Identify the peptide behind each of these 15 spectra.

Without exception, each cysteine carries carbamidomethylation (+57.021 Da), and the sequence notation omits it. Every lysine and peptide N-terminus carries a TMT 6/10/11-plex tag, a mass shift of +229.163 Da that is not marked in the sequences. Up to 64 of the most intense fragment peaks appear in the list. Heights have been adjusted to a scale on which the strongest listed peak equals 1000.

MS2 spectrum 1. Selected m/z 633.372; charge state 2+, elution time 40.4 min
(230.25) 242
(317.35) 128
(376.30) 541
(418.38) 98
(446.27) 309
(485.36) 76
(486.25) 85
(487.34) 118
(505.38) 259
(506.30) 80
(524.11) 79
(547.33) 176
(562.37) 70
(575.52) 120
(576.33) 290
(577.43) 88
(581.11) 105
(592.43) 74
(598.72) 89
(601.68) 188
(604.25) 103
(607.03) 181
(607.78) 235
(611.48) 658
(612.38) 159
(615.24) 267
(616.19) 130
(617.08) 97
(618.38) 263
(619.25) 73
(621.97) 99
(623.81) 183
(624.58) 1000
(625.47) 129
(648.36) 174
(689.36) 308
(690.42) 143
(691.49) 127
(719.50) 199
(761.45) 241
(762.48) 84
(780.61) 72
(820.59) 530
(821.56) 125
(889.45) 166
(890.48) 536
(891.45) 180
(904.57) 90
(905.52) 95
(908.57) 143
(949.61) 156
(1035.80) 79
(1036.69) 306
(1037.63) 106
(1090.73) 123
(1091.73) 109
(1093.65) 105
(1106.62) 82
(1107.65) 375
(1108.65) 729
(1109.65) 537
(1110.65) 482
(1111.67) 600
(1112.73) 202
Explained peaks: 317.35 = b1, 376.30 = y1, 446.27 = b2, 487.34 = y2-H2O, 505.38 = y2, 506.30 = y2 isotope, 547.33 = b3, 618.38 = y3, 619.25 = y3 isotope, 624.58 = precursor-H2O++, 648.36 = b4, 719.50 = y4, 761.45 = b5, 762.48 = b5 isotope, 820.59 = y5, 821.56 = y5 isotope, 890.48 = b6, 891.45 = b6 isotope, 949.61 = y6
Rank 1: SETTLEK
Confidence: 99%
Modified residues: only the fixed ones

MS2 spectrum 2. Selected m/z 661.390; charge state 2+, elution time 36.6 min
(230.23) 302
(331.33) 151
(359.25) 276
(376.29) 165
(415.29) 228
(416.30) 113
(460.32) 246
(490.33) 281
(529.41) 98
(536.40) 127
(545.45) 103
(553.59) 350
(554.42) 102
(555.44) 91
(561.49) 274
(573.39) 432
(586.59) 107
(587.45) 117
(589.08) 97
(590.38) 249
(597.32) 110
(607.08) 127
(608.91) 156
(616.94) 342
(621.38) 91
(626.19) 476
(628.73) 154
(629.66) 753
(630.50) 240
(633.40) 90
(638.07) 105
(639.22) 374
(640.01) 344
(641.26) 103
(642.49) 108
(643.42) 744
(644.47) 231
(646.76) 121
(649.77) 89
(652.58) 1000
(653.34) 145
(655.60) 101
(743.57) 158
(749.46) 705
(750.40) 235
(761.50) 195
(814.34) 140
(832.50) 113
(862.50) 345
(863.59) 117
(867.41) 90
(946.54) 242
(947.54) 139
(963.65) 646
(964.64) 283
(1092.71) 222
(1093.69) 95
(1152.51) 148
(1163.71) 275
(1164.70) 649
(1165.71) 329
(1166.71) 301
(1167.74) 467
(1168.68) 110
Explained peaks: 331.33 = a1, 359.25 = b1, 376.29 = y1, 460.32 = b2, 490.33 = y2, 545.45 = a3, 561.49 = y3, 573.39 = b3, 642.49 = b4-H2O, 652.58 = precursor-H2O++, 749.46 = y5, 750.40 = y5 isotope, 761.50 = b5, 832.50 = b6, 862.50 = y6, 863.59 = y6 isotope, 946.54 = b7, 947.54 = b7 isotope, 963.65 = y7, 964.64 = y7 isotope
Rank 1: ETISTANK
Confidence: 99%
Modified residues: only the fixed ones

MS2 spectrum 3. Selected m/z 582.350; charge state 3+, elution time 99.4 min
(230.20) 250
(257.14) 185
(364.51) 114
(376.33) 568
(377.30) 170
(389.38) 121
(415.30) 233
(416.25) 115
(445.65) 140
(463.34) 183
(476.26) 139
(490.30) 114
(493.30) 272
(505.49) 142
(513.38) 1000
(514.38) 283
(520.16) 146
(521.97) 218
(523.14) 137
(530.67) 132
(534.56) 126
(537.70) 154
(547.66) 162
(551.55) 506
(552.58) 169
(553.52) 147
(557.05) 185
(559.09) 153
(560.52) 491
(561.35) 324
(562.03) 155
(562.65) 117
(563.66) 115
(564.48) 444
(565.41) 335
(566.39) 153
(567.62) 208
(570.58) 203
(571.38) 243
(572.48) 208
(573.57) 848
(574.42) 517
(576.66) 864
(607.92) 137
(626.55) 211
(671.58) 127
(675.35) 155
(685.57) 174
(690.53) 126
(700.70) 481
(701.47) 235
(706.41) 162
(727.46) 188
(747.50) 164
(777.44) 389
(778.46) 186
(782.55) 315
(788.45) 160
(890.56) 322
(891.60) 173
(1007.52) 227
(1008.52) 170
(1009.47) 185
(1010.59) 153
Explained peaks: 364.51 = y4++, 376.33 = y1, 389.38 = b5++, 513.38 = y2, 514.38 = y2 isotope, 551.55 = b8-H2O++, 560.52 = b8++, 576.66 = precursor-H2O+++, 607.92 = b9-H2O++, 626.55 = y3, 706.41 = b4, 727.46 = y4, 777.44 = b5, 778.46 = b5 isotope, 890.56 = b6, 891.60 = b6 isotope
Rank 1: FSLEALQTIHK
Confidence: 99%
Modified residues: only the fixed ones

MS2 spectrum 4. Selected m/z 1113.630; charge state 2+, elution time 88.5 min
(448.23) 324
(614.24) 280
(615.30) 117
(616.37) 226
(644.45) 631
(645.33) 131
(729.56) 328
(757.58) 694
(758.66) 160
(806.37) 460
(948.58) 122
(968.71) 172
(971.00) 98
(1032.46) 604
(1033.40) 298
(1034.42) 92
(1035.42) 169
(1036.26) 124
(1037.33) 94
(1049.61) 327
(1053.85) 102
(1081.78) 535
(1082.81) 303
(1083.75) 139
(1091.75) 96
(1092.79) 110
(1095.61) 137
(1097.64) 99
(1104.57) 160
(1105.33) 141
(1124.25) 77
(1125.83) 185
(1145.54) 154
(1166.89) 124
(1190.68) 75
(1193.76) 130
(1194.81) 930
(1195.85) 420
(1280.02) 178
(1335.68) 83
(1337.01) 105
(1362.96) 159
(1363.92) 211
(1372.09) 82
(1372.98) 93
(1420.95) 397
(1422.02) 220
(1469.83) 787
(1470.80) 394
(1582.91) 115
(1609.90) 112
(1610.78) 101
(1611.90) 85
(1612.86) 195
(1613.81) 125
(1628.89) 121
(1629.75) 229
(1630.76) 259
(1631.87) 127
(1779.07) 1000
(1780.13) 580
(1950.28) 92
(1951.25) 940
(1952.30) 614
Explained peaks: 448.23 = y4, 616.37 = a2, 644.45 = b2, 729.56 = a3, 757.58 = b3, 758.66 = b3 isotope, 806.37 = y8, 968.71 = b5, 1032.46 = y10, 1033.40 = y10 isotope, 1081.78 = b6, 1082.81 = b6 isotope, 1104.57 = precursor-H2O++, 1145.54 = y11, 1166.89 = a7, 1194.81 = b7, 1195.85 = b7 isotope, 1420.95 = b9, 1422.02 = b9 isotope, 1469.83 = y14, 1470.80 = y14 isotope, 1582.91 = y15, 1779.07 = b13, 1780.13 = b13 isotope, 1951.25 = b15, 1952.30 = b15 isotope
Rank 1: GKIPNLLPEGSVDGDTR
Confidence: 99%
Modified residues: only the fixed ones

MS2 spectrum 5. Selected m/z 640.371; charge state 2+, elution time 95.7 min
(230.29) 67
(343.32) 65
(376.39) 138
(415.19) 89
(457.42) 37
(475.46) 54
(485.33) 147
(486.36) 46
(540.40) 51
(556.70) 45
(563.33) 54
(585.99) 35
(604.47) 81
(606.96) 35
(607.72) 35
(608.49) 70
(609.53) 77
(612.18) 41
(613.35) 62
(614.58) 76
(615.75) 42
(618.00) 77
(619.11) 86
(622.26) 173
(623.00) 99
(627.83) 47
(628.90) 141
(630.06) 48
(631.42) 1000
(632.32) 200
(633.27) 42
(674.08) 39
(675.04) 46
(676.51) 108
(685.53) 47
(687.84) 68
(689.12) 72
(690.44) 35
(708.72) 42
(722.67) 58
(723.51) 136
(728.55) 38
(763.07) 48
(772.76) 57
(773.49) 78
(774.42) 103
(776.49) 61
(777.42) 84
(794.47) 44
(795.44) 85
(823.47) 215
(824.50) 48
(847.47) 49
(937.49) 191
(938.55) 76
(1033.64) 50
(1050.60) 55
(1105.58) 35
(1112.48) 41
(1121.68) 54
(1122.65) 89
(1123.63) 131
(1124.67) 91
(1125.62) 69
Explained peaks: 343.32 = b1, 563.33 = b3, 604.47 = y5, 631.42 = precursor-H2O++, 676.51 = b4, 774.42 = y7, 823.47 = b5, 824.50 = b5 isotope, 937.49 = y8, 938.55 = y8 isotope, 1105.58 = b8
Rank 1: LYGIFPQGR
Confidence: 98%
Modified residues: only the fixed ones

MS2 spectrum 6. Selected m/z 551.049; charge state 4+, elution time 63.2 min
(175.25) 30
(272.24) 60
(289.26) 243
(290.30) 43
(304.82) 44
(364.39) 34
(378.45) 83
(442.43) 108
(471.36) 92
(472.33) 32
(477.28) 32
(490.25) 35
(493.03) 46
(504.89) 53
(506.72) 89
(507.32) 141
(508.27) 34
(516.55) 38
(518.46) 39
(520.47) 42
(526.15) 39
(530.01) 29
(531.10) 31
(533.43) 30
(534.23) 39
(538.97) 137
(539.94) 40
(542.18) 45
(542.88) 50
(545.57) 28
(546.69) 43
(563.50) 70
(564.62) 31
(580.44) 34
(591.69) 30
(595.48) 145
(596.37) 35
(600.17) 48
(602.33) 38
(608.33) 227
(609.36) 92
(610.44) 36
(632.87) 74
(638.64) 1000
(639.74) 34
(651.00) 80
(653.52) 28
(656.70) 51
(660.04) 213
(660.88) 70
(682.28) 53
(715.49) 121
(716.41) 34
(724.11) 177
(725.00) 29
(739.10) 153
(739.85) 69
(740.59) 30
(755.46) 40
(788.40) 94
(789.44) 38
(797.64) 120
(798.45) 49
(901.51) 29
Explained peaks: 175.25 = y1, 289.26 = y2, 378.45 = b4++, 442.43 = b5++, 471.36 = b2, 472.33 = b2 isotope, 506.72 = b6++, 538.97 = y7++, 580.44 = a3, 595.48 = y8++, 608.33 = b3, 609.36 = b3 isotope, 638.64 = b12+++, 660.04 = y9++, 724.11 = y10++, 755.46 = b4, 788.40 = y11-H2O++, 797.64 = y11++
Rank 1: LQHFQELGEEKDNR
Confidence: 99%
Modified residues: only the fixed ones

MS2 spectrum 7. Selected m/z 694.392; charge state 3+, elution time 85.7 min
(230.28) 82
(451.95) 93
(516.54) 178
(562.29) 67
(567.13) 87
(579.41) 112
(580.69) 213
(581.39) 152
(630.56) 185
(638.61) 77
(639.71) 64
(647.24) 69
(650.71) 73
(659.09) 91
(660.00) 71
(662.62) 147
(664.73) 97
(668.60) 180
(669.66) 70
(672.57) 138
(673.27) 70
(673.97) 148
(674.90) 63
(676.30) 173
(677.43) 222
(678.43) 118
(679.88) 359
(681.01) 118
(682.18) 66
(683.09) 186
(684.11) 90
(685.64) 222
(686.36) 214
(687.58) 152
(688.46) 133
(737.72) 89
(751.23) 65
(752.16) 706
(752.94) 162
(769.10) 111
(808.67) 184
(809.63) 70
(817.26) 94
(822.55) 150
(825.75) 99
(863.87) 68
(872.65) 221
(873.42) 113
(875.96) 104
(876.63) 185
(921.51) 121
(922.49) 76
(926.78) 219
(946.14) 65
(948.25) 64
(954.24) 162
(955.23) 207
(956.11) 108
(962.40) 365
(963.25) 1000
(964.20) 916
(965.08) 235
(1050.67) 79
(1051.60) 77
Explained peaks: 451.95 = b4++, 516.54 = b5++, 562.29 = y4-NH3, 579.41 = y4, 630.56 = b7++, 752.16 = b9++, 769.10 = y10++, 808.67 = b10++, 822.55 = y6, 825.75 = y11++, 872.65 = b11++, 875.96 = y12++, 921.51 = y7, 922.49 = y7 isotope, 954.24 = b12++, 1050.67 = y8
Rank 1: TTLKEEVNELQYR
Confidence: 99%
Modified residues: only the fixed ones

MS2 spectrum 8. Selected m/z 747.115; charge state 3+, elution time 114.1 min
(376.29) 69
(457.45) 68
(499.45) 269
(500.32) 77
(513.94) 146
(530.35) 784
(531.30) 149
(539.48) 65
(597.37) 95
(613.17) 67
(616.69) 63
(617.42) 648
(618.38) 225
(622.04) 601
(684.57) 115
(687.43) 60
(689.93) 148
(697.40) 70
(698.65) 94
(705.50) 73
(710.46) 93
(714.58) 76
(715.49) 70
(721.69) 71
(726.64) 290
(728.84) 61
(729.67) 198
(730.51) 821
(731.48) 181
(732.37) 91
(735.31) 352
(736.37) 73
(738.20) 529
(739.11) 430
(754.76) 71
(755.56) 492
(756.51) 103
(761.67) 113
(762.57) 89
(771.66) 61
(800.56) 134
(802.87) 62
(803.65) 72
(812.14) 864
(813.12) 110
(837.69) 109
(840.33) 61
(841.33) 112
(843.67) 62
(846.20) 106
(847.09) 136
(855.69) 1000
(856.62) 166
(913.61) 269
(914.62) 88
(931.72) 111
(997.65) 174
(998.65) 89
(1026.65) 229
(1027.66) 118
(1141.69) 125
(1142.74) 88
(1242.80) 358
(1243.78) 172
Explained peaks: 376.29 = y1, 499.45 = y8++, 530.35 = y3, 531.30 = y3 isotope, 617.42 = y4, 618.38 = y4 isotope, 622.04 = b9++, 687.43 = b4, 689.93 = b11-H2O++, 730.51 = y5, 731.48 = y5 isotope, 755.56 = b12++, 800.56 = b5, 812.14 = b13++, 843.67 = y6, 855.69 = b14++, 913.61 = b6, 914.62 = b6 isotope, 997.65 = y8, 998.65 = y8 isotope, 1026.65 = b7, 1027.66 = b7 isotope, 1141.69 = b8, 1142.74 = b8 isotope, 1242.80 = b9, 1243.78 = b9 isotope
Rank 1: ETQVILLDTPGIISPGK
Confidence: 99%
Modified residues: only the fixed ones

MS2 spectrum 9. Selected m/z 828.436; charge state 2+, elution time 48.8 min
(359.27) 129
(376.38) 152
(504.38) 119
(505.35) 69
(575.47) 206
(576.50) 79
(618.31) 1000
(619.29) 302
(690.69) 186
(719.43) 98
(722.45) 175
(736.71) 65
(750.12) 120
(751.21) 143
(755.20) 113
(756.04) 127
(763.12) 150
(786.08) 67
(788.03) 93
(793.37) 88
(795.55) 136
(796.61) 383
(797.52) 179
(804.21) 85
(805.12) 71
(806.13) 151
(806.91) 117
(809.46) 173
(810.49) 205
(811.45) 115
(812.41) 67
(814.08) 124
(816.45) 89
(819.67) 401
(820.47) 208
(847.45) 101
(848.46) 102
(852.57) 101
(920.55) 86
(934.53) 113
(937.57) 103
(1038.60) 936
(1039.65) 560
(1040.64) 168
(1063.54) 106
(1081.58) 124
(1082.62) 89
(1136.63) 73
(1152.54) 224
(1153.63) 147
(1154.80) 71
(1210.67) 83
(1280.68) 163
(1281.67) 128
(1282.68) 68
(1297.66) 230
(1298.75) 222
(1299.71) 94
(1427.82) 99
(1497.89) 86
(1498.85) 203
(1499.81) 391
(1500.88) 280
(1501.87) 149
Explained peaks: 359.27 = b1, 376.38 = y1, 504.38 = y2, 575.47 = y3, 576.50 = y3 isotope, 618.31 = b4, 619.29 = b4 isotope, 719.43 = b5, 722.45 = y4, 809.46 = y5, 819.67 = precursor-H2O++, 847.45 = b6, 920.55 = y6-NH3, 934.53 = b7, 937.57 = y6, 1038.60 = y7, 1039.65 = y7 isotope, 1063.54 = b8-H2O, 1081.58 = b8, 1082.62 = b8 isotope, 1136.63 = y8-NH3, 1152.54 = b9, 1153.63 = y8, 1154.80 = y8 isotope, 1210.67 = y9, 1280.68 = b10 or y10-NH3, 1297.66 = y10, 1298.75 = y10 isotope
Rank 1: ESGDTQSFAQK
Confidence: 99%
Modified residues: only the fixed ones

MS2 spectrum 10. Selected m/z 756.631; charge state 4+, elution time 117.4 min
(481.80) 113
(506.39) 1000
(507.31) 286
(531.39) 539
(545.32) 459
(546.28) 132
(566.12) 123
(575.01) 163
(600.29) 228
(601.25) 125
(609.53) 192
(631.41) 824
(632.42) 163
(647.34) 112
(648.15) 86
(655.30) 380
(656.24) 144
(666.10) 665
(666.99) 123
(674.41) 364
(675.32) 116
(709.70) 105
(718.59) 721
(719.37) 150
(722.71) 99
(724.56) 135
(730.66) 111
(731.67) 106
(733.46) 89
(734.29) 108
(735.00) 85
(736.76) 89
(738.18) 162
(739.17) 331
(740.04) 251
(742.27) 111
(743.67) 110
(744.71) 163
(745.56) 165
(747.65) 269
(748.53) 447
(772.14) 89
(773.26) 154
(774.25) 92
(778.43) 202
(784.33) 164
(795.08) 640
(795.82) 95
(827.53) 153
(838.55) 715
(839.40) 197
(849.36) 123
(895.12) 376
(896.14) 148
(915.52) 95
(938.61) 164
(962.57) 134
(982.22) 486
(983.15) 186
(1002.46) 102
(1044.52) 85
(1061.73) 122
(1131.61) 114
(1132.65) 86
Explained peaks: 545.32 = y5, 546.28 = y5 isotope, 674.41 = y6, 675.32 = y6 isotope, 734.29 = b4, 773.26 = y7, 774.25 = y7 isotope, 795.08 = y15++, 838.55 = y16++, 849.36 = b5, 895.12 = y17++, 938.61 = y18++, 962.57 = b6, 982.22 = y19++, 1044.52 = b7-NH3, 1061.73 = b7, 1131.61 = b8-NH3, 1132.65 = b8-NH3 isotope
Rank 1: QNYVDLVSSLSPSLESSSQVEPGTDR
Confidence: 90%
Modified residues: only the fixed ones

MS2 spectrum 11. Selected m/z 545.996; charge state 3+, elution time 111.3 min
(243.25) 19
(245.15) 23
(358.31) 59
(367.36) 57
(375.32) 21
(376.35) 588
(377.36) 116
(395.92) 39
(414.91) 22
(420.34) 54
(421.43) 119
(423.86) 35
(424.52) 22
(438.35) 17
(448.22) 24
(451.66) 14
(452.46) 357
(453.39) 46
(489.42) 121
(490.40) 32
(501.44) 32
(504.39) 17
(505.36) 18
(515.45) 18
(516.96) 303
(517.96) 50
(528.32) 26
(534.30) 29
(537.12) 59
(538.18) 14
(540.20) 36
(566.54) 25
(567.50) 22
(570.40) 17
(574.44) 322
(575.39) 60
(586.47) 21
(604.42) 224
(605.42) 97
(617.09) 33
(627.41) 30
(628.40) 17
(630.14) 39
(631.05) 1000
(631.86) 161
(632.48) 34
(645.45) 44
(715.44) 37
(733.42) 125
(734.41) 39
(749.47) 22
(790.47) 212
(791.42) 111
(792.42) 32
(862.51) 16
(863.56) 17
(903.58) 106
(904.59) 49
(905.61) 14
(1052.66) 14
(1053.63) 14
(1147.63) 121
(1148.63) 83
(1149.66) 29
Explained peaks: 358.31 = y1-H2O, 367.36 = y4++, 376.35 = y1, 377.36 = y1 isotope, 395.92 = b5++, 423.86 = y5++, 452.46 = b6++, 489.42 = y2, 490.40 = y2 isotope, 516.96 = b7++, 570.40 = b3, 574.44 = b8++, 586.47 = y3-H2O, 604.42 = y3, 605.42 = y3 isotope, 627.41 = b4, 631.05 = b9++, 715.44 = y4-H2O, 733.42 = y4, 734.41 = y4 isotope, 790.47 = b5, 791.42 = b5 isotope, 903.58 = b6, 904.59 = b6 isotope, 1147.63 = b8, 1148.63 = b8 isotope
Rank 1: LNIGYIEDLK
Confidence: 99%
Modified residues: only the fixed ones

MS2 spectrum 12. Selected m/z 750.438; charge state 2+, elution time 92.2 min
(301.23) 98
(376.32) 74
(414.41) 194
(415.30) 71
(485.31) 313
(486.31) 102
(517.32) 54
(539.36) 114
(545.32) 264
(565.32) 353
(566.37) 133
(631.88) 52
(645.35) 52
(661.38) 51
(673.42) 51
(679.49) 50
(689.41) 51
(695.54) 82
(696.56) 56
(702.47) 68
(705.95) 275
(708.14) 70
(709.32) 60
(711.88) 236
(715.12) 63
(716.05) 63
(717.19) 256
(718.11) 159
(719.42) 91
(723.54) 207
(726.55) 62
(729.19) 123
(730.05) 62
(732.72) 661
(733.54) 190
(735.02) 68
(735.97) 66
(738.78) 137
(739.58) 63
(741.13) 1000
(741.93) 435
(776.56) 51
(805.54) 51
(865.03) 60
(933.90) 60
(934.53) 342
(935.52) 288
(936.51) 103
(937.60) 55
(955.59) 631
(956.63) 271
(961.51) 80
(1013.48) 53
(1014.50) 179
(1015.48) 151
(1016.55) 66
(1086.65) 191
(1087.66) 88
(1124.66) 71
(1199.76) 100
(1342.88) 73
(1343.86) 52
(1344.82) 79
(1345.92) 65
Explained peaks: 301.23 = b1, 376.32 = y1, 414.41 = b2, 415.30 = b2 isotope, 517.32 = a3, 539.36 = y2, 545.32 = b3, 695.54 = y4, 741.13 = precursor-H2O++, 805.54 = b5, 955.59 = y6, 956.63 = y6 isotope, 961.51 = b7, 1086.65 = y7, 1087.66 = y7 isotope, 1124.66 = b8, 1199.76 = y8
Rank 1: AIMPYGVYK
Confidence: 99%
Modified residues: only the fixed ones

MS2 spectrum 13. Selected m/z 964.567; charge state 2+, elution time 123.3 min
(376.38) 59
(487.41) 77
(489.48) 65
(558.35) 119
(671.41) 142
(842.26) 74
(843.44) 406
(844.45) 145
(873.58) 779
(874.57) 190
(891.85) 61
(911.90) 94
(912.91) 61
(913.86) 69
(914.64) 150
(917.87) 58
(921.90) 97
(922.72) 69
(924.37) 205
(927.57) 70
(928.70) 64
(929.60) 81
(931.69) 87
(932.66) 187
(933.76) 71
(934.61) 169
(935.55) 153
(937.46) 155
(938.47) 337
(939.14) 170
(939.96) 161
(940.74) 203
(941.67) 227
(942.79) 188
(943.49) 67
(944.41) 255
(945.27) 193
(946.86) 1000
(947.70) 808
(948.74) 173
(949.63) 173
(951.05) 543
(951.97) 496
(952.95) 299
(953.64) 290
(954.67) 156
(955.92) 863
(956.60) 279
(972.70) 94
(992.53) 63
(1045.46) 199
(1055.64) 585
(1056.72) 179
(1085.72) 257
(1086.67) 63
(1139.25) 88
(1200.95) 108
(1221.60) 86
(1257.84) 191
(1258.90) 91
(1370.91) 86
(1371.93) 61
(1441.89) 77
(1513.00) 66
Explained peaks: 376.38 = y1, 487.41 = b2, 489.48 = y2, 558.35 = b3, 671.41 = b4, 843.44 = b6, 844.45 = b6 isotope, 873.58 = y6, 874.57 = y6 isotope, 938.47 = b7-H2O, 955.92 = precursor-H2O++, 956.60 = b7, 972.70 = y7, 1055.64 = b8, 1056.72 = b8 isotope, 1085.72 = y8, 1086.67 = y8 isotope, 1257.84 = y10, 1258.90 = y10 isotope, 1370.91 = y11, 1371.93 = y11 isotope, 1441.89 = y12, 1513.00 = y13
Rank 1: WAALGDLVPSAELK
Confidence: 99%
Modified residues: only the fixed ones

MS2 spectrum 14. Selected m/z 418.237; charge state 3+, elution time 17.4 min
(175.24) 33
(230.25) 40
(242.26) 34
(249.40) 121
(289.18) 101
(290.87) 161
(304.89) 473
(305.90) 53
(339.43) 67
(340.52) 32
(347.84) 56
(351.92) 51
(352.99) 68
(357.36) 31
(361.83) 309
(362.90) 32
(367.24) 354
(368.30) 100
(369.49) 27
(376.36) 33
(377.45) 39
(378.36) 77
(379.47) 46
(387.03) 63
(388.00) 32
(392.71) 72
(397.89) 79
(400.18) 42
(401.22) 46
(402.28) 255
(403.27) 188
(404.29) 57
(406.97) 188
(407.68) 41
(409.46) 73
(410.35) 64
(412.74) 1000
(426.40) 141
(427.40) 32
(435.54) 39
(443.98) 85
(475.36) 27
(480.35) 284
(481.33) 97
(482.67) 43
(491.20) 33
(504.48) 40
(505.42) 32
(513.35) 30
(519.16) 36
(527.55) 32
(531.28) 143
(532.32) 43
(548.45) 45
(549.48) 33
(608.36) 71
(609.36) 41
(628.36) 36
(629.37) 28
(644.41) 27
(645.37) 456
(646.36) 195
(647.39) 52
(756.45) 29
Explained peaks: 289.18 = y2, 304.89 = b3++, 361.83 = b4++, 367.24 = b1, 368.30 = b1 isotope, 402.28 = y3, 426.40 = b5++, 443.98 = y7++, 480.35 = b2, 481.33 = b2 isotope, 531.28 = y4, 532.32 = y4 isotope, 608.36 = b3, 645.37 = y5, 646.36 = y5 isotope
Rank 1: HLQNEINR
Confidence: 99%
Modified residues: only the fixed ones

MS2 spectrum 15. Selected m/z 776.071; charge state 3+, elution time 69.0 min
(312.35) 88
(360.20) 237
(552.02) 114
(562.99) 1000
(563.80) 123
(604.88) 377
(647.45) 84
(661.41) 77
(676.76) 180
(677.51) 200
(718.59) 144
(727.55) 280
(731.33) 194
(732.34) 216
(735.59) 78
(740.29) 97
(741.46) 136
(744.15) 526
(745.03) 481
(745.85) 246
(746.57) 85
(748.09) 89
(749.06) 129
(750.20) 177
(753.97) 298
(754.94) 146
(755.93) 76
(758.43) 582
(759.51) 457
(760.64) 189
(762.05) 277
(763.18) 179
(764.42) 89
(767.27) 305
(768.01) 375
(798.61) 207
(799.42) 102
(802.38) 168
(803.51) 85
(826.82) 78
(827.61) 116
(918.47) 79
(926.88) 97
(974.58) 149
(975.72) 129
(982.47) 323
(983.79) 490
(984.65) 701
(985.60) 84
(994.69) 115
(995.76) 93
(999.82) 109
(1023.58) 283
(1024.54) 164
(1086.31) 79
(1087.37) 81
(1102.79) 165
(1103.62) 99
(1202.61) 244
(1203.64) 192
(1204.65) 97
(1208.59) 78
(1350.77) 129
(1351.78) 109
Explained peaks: 360.20 = y3, 562.99 = b9++, 676.76 = b11++, 718.59 = b12-H2O++, 727.55 = b12++, 731.33 = y7, 753.97 = b13-H2O++, 798.61 = b14++, 802.38 = y8, 803.51 = y8 isotope, 826.82 = b15++, 926.88 = b17++, 974.58 = y10, 983.79 = b18++, 999.82 = y20++, 1202.61 = y12, 1203.64 = y12 isotope
Rank 1: VGGRPIAEDVETAAGAQDGQR
Confidence: 99%
Modified residues: only the fixed ones

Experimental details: Sampled organism(s): Homo sapiens. The sample: material: GFP-trap pulldown from cultured cells; treatment: GFP-trap pull-down; method: TMT 10plex, high-pH fractionated, SPS-MS3, Proteome Discoverer result file. Enzymatic digestion was performed using trypsin. The data were collected using CID fragmentation. Fragment m/z values are accurate only to about 0.5.